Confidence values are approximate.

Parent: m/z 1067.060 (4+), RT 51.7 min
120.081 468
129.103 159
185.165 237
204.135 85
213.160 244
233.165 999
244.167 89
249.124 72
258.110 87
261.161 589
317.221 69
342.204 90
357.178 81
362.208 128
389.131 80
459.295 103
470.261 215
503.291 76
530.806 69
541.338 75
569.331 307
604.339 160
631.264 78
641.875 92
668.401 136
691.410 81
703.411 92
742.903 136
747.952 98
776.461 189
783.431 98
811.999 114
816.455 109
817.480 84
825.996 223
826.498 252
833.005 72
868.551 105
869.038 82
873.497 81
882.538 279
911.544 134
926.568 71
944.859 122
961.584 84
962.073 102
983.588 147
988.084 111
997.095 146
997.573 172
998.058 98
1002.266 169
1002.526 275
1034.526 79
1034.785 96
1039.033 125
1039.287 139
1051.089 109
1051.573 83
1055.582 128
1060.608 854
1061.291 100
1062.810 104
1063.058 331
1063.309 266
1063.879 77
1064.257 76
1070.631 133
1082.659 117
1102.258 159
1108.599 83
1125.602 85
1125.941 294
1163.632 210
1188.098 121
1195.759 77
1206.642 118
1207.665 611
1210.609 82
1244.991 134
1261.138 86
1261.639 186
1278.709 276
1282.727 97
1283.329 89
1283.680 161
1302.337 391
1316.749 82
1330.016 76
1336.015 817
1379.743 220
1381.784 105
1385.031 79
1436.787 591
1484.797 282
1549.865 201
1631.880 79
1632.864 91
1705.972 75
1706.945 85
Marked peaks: {"y2": 204.135, "y3": 317.221, "y5": 459.295, "y14": 1484.797, "y14 2+": 742.903, "y15": 1631.880, "y30 3+": 1125.602, "b2": 261.161, "b3": 362.208, "b22 2+": 1261.138, "y1-H2O": 129.103, "y10-H2O": 983.588, "a2": 233.165, "p-NH3 4+": 1062.810, "imm F": 120.081, "p-NH3 4+ 13C": 1063.058, "p-NH3 4+ 13C2": 1063.309, "y30 3+ 13C": 1125.941, "b22 2+ 13C": 1261.639}
Assignment: IFTGDDELADELDSRFLIDINKLFPEEQAETLKAAIGK (prob. 30%) or IFTGDDELADELDSRFLIDINKLFPEEQAETIKAAIGK (prob. 30%)
Mass alone cannot separate the I and L versions.
Likely interfering peptide: LVEQVVDKGSKVVIGVLGTAFPFIVTGTTPK [z=3] - b2 213.160, y2 244.167, b3 342.204, b4 470.261, b5 569.331, b6 668.401, b7 783.431, b10 1055.582, y10 1060.608, y12 1278.709, y14 1436.787, y15 1549.865

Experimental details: Species listed for the study: Nitratidesulfovibrio vulgaris str. Hildenborough and Methanococcus maripaludis S2. The sample: treatment: monoculture; material: whole cells; medium: CCMA medium, anaerobic, 37 °C; time: stationary phase. Digestion enzyme: trypsin. Tandem mass spectra were obtained on Orbitrap Exploris 480 by means of HCD fragmentation.